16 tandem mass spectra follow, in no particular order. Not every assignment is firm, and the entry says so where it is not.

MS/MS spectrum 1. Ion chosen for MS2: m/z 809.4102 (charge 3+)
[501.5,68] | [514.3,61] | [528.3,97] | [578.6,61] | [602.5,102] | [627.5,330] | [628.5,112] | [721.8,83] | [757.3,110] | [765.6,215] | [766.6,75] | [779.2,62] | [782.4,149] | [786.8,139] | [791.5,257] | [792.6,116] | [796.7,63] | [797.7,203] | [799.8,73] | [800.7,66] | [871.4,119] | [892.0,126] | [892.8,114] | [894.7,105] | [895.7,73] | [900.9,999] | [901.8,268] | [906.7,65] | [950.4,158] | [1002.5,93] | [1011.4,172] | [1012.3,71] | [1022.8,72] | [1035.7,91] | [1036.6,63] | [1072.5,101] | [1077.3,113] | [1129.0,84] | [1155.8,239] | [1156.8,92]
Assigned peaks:
y4	501.5
y5 +T	602.5
y6 +Y	765.6
y7 +E	894.7
y8 +Q	1022.8
y14(2+)	900.9
y15(2+) +V	950.4
y17(2+) +DE	1072.5
y18(2+) +I	1129.0
b5	528.3
b6 +V	627.5
b6+i	628.5
y6+i	766.6
y7+i	895.7
Candidate peptides: {"AVIDEVPW[Dioxidation]YGLEQEYTLLQK": "speculative, 20%", "AVIDEVPW[Dioxidation]YGIEQEYTLLQK": "speculative, 20%", "anything else": "tentative, 60%"}
Measured neutral mass: 2425.209 Da

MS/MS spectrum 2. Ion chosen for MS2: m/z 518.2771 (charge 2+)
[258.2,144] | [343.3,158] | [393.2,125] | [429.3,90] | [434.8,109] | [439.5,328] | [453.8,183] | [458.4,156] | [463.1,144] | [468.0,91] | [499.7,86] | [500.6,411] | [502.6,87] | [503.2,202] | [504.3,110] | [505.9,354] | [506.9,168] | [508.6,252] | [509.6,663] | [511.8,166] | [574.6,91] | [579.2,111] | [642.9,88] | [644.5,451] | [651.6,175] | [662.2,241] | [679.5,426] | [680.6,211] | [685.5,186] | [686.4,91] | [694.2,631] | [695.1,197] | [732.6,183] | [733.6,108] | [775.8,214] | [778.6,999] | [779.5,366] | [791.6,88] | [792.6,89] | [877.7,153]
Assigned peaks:
y5	679.5
y6 +V	778.6
y7 +V	877.7
y7(2+)	439.5
y8(2+) +G	468.0
b3 +TGV	258.2
parent-H2O(2+)	509.6
y5+i	680.6
y6+i	779.5
Candidate peptides: {"TGVVW[Dioxidation]NVTK": "good, 85%", "anything else": "speculative, 15%"}
Species: Selaginella moellendorffii
Measured neutral mass: 1034.540 Da

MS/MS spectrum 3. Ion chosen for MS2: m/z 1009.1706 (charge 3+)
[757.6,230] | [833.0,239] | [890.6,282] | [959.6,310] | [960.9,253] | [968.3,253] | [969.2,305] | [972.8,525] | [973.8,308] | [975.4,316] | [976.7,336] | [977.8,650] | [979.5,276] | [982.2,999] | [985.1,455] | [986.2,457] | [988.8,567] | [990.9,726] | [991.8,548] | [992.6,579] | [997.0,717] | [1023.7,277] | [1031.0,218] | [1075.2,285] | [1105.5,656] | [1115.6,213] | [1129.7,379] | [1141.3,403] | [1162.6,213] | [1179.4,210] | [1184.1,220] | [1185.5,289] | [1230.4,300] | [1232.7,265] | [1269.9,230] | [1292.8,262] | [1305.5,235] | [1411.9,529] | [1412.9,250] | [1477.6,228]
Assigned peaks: nothing assigned
Candidate peptides: not identified
Measured neutral mass: 3024.490 Da

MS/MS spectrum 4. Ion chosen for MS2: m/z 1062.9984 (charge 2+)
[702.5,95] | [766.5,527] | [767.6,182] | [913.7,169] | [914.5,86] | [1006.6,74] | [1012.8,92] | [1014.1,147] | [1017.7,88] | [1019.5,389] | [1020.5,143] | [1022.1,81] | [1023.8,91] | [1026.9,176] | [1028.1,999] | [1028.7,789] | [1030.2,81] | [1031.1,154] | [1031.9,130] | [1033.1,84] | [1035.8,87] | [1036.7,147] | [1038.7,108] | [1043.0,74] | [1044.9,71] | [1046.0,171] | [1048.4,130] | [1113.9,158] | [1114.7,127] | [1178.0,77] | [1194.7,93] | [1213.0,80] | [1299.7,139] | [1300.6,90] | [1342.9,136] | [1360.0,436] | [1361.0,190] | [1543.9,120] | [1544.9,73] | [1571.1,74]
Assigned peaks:
y7	913.7
y8 +L	1026.9
y9 +S	1113.9
y11 +GE	1299.7
y13 +DE	1543.9
b9	1012.8
b11 +SL	1213.0
b11-H2O	1194.7
y7+i	914.5
y9+i	1114.7
y11+i	1300.6
y13+i	1544.9
Candidate peptides: {"NLIQIDEGESLM[Dioxidation]PIM[Oxidation]DMK": "speculative, 20%", "NLIQIDEGESLM[Dioxidation]PIMDM[Oxidation]K": "speculative, 15%", "anything else": "fair, 65%"}
Measured neutral mass: 2123.982 Da

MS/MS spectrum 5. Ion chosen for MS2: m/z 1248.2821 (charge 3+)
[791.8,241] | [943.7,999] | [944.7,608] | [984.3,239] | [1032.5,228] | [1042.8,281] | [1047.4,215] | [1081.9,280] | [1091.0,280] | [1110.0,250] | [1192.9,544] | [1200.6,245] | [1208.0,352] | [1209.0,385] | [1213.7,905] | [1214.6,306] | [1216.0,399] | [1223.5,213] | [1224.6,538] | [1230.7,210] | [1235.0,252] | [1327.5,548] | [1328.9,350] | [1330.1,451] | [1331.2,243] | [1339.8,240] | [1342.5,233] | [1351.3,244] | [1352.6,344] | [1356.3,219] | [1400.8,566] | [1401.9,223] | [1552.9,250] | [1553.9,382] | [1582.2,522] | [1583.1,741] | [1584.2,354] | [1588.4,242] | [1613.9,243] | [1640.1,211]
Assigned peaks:
y9	943.7
y10 +V	1042.8
y15	1582.2
y15(2+)	791.8
y20(2+)	1047.4
y25(2+)	1330.1
b14	1552.9
b31-H2O(2+)	1640.1
y9+i	944.7
Candidate peptides: {"ELPESGNEEVQDPQPVLEAVPELEAVPEAAEEAVK with an M+1 precursor": "tentative, 45%", "anything else": "tentative, 55%"}
Measured neutral mass: 3741.824 Da (M+1 peak)

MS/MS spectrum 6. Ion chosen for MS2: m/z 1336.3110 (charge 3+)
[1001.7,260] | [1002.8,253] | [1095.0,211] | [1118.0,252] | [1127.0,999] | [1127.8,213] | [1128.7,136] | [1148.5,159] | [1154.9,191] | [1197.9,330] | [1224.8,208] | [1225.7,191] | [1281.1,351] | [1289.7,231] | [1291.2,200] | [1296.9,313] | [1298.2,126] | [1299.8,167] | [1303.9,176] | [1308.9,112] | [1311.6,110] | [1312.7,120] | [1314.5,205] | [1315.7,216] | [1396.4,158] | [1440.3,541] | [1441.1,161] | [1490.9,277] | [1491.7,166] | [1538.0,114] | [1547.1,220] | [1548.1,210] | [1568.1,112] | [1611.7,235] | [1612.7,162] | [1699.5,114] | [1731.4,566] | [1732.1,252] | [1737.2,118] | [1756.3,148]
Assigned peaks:
y12	1299.8
y21(2+)	1127.0
y24(2+) +EPV	1289.7
y27(2+) +SVD	1440.3
y28(2+) +T	1490.9
y30(2+) +EL	1611.7
y33(2+) +PAA	1731.4
y33(3+)	1154.9
y34(3+) +E	1197.9
y37-H2O(3+) or b13-H2O	1296.9
Candidate peptides: {"TSLDEPAAELTSVDEPVPAM[Oxidation]VEHSEGTPVPQEAVQ[Deamidated]TTK": "speculative, 30%", "TSLDEPAAELTSVDEPVPAM[Oxidation]VEHSEGTPVPQ[Deamidated]EAVQTTK": "speculative, 30%", "anything else": "tentative, 40%"}
Measured neutral mass: 4005.911 Da

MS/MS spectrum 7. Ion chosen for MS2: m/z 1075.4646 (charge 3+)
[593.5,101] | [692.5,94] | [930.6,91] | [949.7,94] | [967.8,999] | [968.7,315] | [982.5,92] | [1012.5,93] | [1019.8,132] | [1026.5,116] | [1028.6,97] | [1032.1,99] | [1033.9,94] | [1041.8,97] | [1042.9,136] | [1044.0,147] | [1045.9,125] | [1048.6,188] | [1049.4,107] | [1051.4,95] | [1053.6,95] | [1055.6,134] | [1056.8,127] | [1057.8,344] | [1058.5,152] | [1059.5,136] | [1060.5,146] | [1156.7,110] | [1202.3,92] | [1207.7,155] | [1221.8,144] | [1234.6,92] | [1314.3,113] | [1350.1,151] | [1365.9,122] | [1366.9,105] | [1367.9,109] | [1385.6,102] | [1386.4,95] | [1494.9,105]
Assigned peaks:
y5	593.5
y6 +V	692.5
y8 +QE	949.7
y10 +EE	1207.7
y12 +GT	1365.9
y13 +E	1494.9
y21(2+)	1156.7
y25(2+)	1350.1
b10	1028.6
b18(2+)	930.6
a11	1057.8
y12+i	1366.9
Candidate peptides: {"EPEVAAGQMN[Deamidated]GKDETTAEGTEEQEVDDTSR": "fair, 80%", "anything else": "speculative, 20%"}
Measured neutral mass: 3223.372 Da

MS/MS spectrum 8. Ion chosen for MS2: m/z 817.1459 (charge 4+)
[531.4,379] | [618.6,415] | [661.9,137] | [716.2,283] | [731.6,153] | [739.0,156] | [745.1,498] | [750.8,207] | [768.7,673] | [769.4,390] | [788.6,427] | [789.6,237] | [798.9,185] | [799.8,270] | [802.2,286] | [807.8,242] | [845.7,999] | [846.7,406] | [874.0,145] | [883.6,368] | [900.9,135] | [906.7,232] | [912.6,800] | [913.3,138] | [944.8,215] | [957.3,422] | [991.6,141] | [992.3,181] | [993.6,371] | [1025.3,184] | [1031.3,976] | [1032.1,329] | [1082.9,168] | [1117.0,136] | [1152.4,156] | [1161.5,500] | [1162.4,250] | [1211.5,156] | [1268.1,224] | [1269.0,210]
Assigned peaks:
y4	531.4
y5 +S	618.6
y6 +L	731.6
y7 +G	788.6
y8 +G	845.7
y9 +V	944.8
b16(2+)	900.9
b19(2+) +ISY	1082.9
b21(2+) +SA	1161.5
b22(2+) +V	1211.5
b24(2+) +GG	1268.1
b25(3+) +L	883.6
b26(3+) +S	912.6
b28(3+) +DQ	993.6
b29(3+) +I	1031.3
b18-H2O(2+)	992.3
y7+i	789.6
y8+i	846.7
Candidate peptides: {"EVDPVVHN[Deamidated]M[Oxidation]LHEDPGNISYSAVGGLSDQIR": "speculative, 35%", "EVDPVVHNM[Oxidation]LHEDPGN[Deamidated]ISYSAVGGLSDQIR": "speculative, 25%", "EVDPVVHNM[Oxidation]LHEDPGNISYSAVGGLSDQIR with an M+1 precursor": "speculative, 15%", "anything else": "speculative, 25%"}
Measured neutral mass: 3264.554 Da

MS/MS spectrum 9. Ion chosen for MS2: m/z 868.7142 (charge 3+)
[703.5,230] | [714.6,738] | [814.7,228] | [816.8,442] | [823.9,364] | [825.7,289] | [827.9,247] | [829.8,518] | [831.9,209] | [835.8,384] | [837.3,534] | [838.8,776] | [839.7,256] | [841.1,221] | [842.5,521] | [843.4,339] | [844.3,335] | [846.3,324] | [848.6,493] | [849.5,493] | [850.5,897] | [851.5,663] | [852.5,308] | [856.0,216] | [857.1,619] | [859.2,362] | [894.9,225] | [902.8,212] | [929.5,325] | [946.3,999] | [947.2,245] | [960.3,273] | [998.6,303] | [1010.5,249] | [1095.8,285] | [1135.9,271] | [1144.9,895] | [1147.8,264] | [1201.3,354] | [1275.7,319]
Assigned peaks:
y11	1147.8
y12 +Q	1275.7
y16(2+)	838.8
y17(2+) +Q	902.8
y18(2+) +S	946.3
y19(2+) +Q	1010.5
b22(2+)	1144.9
b23(2+) +L	1201.3
b16-H2O(2+)	842.5
Candidate peptides: {"VNGENAQSQSQGQ[Deamidated]QDEEEDGGVLGK": "speculative, 30%", "VNGENAQSQSQGQQ[Deamidated]DEEEDGGVLGK": "speculative, 15%", "VNGENAQSQ[Deamidated]SQGQQDEEEDGGVLGK": "speculative, 10%", "VNGENAQSQSQ[Deamidated]GQQDEEEDGGVLGK": "speculative, 10%", "anything else": "speculative, 35%"}
Measured neutral mass: 2603.121 Da

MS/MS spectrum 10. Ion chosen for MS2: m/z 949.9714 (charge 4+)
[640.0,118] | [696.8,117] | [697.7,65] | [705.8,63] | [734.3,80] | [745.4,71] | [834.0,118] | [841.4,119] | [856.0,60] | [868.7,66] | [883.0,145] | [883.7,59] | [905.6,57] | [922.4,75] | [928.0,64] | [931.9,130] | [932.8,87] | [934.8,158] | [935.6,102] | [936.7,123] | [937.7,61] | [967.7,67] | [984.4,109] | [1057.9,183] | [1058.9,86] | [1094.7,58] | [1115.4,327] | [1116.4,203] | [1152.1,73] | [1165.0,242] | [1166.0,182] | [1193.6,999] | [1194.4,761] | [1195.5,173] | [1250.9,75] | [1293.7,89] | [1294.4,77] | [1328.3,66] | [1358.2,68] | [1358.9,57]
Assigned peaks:
y17(2+)	934.8
y18(2+) +V	984.4
y19(2+) +F	1057.9
y20(2+) +D	1115.4
y21(2+) +V	1165.0
y22(2+) +G	1193.6
y23(3+) +I	834.0
y24(2+) +S	1293.7
y25(2+) +E	1358.2
b9	967.7
b14(2+)	734.3
b16(2+) +VD	841.4
b17-H2O(2+)	905.6
Candidate peptides: {"IGHFVEGQVLESIGVDFVDESEVLTPADDANHIN[Deamidated]K with an M+2 precursor": "tentative, 40%", "IGHFVEGQVLESIGVDFVDESEVLTPADDAN[Deamidated]HINK with an M+2 precursor": "tentative, 40%", "IGHFVEGQVLESIGVDFVDESEVLTPADDANHINK with an M+3 precursor": "speculative, 5%"}
Species: Selaginella moellendorffii
Measured neutral mass: 3795.856 Da (M+2 peak)

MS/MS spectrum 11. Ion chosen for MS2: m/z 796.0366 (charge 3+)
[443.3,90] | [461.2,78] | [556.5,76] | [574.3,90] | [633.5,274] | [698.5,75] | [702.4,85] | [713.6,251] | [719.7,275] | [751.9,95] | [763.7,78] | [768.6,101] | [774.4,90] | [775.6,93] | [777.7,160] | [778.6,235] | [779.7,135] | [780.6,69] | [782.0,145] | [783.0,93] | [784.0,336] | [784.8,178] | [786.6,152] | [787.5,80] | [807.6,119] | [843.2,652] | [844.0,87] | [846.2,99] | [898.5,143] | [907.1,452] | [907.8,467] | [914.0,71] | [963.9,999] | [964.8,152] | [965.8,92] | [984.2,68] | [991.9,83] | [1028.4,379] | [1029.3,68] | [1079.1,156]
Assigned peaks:
y12(2+)	698.5
y13(2+) +W[Dioxidation]	807.6
y14(2+) +A	843.2
y15(2+) +Q	907.1
y16(2+) +L	963.9
y17(2+) +E	1028.4
y18(3+) +T	719.7
b4	461.2
b5 +L	574.3
b6 +Q	702.4
b12(2+)	774.4
Candidate peptides: {"DDTELQAW[Dioxidation]WQEIVNVGHADK": "speculative, 25%", "DDTELQAWW[Dioxidation]QEIVNVGHADK": "speculative, 10%", "anything else": "fair, 65%"}
Measured neutral mass: 2385.088 Da

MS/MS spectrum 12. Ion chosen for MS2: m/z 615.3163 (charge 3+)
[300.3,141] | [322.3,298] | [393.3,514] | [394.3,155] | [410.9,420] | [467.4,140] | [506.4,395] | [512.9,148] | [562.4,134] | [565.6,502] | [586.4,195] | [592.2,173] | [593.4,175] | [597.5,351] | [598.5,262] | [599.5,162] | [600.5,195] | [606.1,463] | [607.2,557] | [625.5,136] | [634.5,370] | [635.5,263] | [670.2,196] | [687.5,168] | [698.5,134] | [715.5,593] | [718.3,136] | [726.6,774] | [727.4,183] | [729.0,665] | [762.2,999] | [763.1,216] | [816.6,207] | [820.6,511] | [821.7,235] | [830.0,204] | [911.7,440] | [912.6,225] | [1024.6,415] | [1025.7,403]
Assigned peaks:
y2 +FR	322.3
y3 +A	393.3
y4 +L	506.4
y5 +Q	634.5
y6 +W	820.6
y6(2+)	410.9
y7(2+) +L	467.4
y9(2+) +PV	565.6
b6	586.4
b7 +E	715.5
b10 +PVL	1024.6
b10(2+)	512.9
b11(2+) +W	606.1
b12(2+) +Q	670.2
b13(2+) +L	726.6
b14(2+) +A	762.2
b7-NH3	698.5
y3+i	394.3
y6+i	821.7
Candidate peptides: {"GEN[Deamidated]GNLEPVLWQLAFR": "fair, 80%", "GENGN[Deamidated]LEPVLWQLAFR": "speculative, 15%"}
Measured neutral mass: 1842.927 Da

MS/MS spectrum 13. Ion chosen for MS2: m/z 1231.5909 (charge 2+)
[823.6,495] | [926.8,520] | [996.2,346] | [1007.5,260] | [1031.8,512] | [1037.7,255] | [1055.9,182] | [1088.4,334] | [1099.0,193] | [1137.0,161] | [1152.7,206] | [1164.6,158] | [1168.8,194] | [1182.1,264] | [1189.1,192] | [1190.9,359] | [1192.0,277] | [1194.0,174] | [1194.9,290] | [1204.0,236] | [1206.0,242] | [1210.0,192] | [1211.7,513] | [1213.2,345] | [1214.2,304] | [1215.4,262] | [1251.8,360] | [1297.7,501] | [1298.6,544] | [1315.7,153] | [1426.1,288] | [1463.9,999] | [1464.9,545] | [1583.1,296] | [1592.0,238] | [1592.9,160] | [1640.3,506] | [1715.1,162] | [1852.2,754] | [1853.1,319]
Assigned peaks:
y6	823.6
y8 +VD	1037.7
y9 +D	1152.7
y10 +V	1251.8
y12 +PD	1463.9
y13 +K	1592.0
y15 +PY	1852.2
y15(2+)	926.8
y17(2+) +PI	1031.8
y18(2+) +I	1088.4
b11	1211.7
b13 +VD	1426.1
b15 +VD	1640.3
b11-H2O	1194.0
b11-NH3	1194.9
y12+i	1464.9
y13+i	1592.9
y15+i	1853.1
Candidate peptides: {"TGEIPIPYKPDVDVDSVEW[Dioxidation]DR": "speculative, 35%", "anything else": "fair, 65%"}
Measured neutral mass: 2461.167 Da

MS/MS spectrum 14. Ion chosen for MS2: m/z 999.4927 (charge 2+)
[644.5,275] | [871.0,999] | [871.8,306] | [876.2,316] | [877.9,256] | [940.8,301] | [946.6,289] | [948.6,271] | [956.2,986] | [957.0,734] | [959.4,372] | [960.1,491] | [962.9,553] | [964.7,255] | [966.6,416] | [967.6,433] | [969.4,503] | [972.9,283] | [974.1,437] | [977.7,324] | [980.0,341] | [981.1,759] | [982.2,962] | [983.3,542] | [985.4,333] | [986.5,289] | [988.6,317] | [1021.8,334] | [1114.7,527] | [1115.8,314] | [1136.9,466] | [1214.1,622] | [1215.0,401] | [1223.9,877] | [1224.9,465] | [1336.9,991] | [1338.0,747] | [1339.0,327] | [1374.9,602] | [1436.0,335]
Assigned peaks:
y8	877.9
y9 +S	964.7
y10 +G	1021.8
y11 +D	1136.9
y12 +S	1223.9
y13 +L	1336.9
y14 +V	1436.0
y18(2+)	956.2
b9	977.7
b6-H2O	644.5
y12+i	1224.9
y13+i	1338.0
Candidate peptides: {"SW[Trp->Kynurenin]GDLVLSDGSTNTEALTK": "speculative, 35%", "anything else": "fair, 65%"}
Measured neutral mass: 1996.971 Da

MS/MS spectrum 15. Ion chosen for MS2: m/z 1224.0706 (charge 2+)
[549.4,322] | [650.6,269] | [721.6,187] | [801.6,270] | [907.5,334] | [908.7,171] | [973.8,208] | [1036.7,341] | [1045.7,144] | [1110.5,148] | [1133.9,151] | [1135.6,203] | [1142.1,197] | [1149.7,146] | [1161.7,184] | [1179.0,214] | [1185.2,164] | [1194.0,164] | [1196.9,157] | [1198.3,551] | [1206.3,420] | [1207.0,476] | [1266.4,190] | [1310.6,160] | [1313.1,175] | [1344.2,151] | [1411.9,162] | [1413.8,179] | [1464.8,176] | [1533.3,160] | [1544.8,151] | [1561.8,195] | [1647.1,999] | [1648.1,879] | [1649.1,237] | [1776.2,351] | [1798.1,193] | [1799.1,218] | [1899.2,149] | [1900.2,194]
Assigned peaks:
y4	549.4
y5 +T	650.6
y6 +A	721.6
y7 +W	907.5
y8 +E	1036.7
y9 +V	1135.6
y10 +A	1207.0
y14	1647.1
y15 +E	1776.2
b6	801.6
b12	1411.9
b15 +EWA	1798.1
b16 +T	1899.2
y19-H2O(2+)	1133.9
y7+i	908.7
y14+i	1648.1
b15+i	1799.1
b16+i	1900.2
Candidate peptides: {"YVDFFEPNTQAVEWATPW[Trp->Kynurenin]SR": "good, 85%", "anything else": "speculative, 15%"}
Species: Selaginella moellendorffii
Measured neutral mass: 2446.127 Da

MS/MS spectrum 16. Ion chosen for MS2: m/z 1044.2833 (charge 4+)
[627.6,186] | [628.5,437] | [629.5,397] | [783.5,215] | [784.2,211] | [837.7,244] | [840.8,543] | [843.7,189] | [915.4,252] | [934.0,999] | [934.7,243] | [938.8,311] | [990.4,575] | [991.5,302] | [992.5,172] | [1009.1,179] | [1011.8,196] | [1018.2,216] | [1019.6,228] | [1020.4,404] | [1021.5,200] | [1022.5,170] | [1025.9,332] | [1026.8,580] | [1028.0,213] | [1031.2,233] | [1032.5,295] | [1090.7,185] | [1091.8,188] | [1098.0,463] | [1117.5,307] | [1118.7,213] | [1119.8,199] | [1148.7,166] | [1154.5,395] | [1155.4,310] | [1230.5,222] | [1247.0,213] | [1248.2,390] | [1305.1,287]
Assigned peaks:
y16(2+)	934.0
y22(2+)	1248.2
b9	1032.5
b11 +VV	1230.5
b18(2+)	990.4
b21(2+) +TIL	1154.5
b22(2+) +W	1247.0
b14(2+) or y14(2+)	783.5
y19(2+) or b20(2+)	1098.0
Candidate peptides: {"RPASNMDPYVVTSM[Oxidation]IAETTILWN[Deamidated]PPTETENVVKPINK with an M+1 precursor": "speculative, 30%", "RPASNMDPYVVTSM[Oxidation]IAETTILWNPPTETENVVKPIN[Deamidated]K with an M+1 precursor": "speculative, 20%", "RPASNMDPYVVTSM[Oxidation]IAETTILWNPPTETEN[Deamidated]VVKPINK with an M+1 precursor": "speculative, 20%", "RPASNMDPYVVTSM[Oxidation]IAETTILWNPPTETENVVKPINK with an M+2 precursor": "speculative, 15%", "anything else": "speculative, 15%"}
Measured neutral mass: 4173.104 Da (M+1 peak)

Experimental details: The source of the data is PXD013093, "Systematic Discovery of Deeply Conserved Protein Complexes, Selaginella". Derived from Selaginella moellendorffii. The protease here was trypsin. What were the spectra measured on? Orbitrap Fusion Lumos. Fragment tolerance: 0.5 m/z.